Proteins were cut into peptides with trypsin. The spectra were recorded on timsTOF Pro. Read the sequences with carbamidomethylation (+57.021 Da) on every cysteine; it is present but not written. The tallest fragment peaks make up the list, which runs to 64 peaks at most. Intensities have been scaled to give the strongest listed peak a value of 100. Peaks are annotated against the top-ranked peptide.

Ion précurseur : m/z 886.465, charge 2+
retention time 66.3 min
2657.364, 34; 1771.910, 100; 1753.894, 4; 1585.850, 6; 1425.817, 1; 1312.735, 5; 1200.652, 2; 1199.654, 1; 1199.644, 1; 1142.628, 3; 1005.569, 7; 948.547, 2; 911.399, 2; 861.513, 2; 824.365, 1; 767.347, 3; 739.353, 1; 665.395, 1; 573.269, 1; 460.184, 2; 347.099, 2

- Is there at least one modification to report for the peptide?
  None to report.

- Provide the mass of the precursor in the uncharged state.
  1770.915 Da, found by subtracting 1.00728 from the m/z and multiplying the difference by 2.

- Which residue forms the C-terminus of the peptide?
  The residue is arginine (R).

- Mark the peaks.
  665.395 -> y5, 861.513 -> y7, 948.547 -> y8, 1005.569 -> y9, 1142.628 -> y10, 1199.654 -> y11, 1312.735 -> y12, 1425.817 -> y13, 1585.850 -> y14, 347.099 -> b3, 460.184 -> b4, 573.269 -> b5, 767.347 -> b7, 824.365 -> b8, 911.399 -> b9, 739.353 -> a7, 1771.910 -> prec

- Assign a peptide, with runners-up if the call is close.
  ADCILGHGSPVLTLYR
How sure: very high

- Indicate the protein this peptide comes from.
  Protein Z, vitamin K-dependent plasma glycoprotein a (A0A8C1SWP5, Cyprinus carpio), residues 384 to 399 (other genes whose proteins hold it: 10).

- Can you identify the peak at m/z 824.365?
  mz=824.365; ion=b8; description=the first 8 residues (ADCILGHG), charge 1+

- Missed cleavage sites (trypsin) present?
  No missed sites.